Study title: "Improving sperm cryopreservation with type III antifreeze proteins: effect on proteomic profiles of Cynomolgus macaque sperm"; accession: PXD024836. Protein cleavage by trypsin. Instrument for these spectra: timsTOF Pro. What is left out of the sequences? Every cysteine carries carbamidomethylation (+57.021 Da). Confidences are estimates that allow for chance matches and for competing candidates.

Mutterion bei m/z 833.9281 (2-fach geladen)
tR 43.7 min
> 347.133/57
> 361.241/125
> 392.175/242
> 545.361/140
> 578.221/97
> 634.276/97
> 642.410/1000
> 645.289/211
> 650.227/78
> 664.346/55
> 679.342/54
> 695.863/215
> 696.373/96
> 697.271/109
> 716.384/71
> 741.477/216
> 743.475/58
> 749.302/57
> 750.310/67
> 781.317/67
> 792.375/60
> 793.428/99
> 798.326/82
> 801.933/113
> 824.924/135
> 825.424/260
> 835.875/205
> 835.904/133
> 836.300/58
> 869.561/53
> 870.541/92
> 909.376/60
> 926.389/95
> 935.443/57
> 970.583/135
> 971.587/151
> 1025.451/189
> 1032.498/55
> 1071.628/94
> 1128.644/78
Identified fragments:
| m/z | ion |
|---|---|
| 361.241 | y3 +TLK |
| 545.361 | y5 +LA |
| 642.410 | y6 +P |
| 741.477 | y7 +V |
| 970.583 | y9 +TQ |
| 1071.628 | y10 +T |
| 1128.644 | y11 +G |
| 695.863 | y13++ +DM[Oxidation] |
| 392.175 | b3 +YLD |
| 697.271 | b6 +M[Oxidation]GT |
| 798.326 | b7 +T |
| 926.389 | b8 +Q |
| 1025.451 | b9 +V |
| 578.221 | b5-H2O |
| 801.933 | precursor-CH4SO++ |
| 824.924 | precursor-H2O++ |
| 825.424 | precursor-NH3++ |
| 971.587 | y9 M+1 |
Interpretation: YLDM[Oxidation]GTTQVPLATLK
Confidence: secure, 99%
Close rivals: none
Modified residues: oxidation on M4; Error: -13.9 ppm; Intensity explained: 65%; Cleavages seen: 10 of 14; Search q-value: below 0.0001; Observed mass: 1665.842 Da; Residues the ladder does not order: Y1-L2, L11-A12, T13-K15